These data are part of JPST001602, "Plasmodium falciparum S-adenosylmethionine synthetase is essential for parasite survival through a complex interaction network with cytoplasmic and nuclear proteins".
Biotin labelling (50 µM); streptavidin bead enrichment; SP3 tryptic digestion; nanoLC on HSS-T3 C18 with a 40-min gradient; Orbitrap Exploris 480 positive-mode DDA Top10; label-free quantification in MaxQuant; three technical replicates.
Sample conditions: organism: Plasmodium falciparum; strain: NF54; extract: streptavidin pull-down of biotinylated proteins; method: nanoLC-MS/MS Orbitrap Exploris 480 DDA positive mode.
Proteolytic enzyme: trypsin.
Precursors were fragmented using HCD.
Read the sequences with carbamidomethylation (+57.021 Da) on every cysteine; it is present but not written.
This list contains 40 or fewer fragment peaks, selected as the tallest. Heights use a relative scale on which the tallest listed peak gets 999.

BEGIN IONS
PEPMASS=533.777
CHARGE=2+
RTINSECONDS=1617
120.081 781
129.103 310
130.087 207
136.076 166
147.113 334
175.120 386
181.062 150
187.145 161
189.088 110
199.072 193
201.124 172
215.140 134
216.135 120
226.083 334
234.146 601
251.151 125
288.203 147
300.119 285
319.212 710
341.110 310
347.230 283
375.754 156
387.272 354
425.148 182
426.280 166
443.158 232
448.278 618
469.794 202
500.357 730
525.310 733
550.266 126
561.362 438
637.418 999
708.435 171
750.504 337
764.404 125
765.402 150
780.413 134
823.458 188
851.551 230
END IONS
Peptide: ENDFITLSK [very strong]
Mods: none
Chemical formula: C47H75N11O17
Bonds covered: 7 of 8
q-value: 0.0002
Neutral mass: 1065.539 Da
Order taken from the database: E1-N2
Labelled peaks:
| m/z | ion |
|---|---|
| 147.11 | y1 |
| 234.15 | y2 |
| 347.23 | y3 |
| 448.28 | y4 |
| 561.36 | y5 |
| 708.44 | y6 |
| 823.46 | y7 |
| 129.10 | y1-H2O |
| 130.09 | y1-NH3 |
| 216.14 | y2-H2O |
| 226.08 | b2-H2O |
| 341.11 | b3-H2O |
| 120.08 | imm. F |